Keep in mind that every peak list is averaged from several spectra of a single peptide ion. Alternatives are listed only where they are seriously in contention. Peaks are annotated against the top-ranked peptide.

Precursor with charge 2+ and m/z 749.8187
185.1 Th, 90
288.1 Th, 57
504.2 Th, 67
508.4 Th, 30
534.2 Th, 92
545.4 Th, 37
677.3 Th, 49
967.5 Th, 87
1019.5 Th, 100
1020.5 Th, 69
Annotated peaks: y9 (1019.5); y9+i (1020.5)
Leading candidate: GM[Oxidation]M[Oxidation]QDLSWDNAAK
Match confidence: weak

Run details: Species: Zea mays. Acquired with HCD fragmentation. MS2 resolution: low (0.5 m/z tolerance).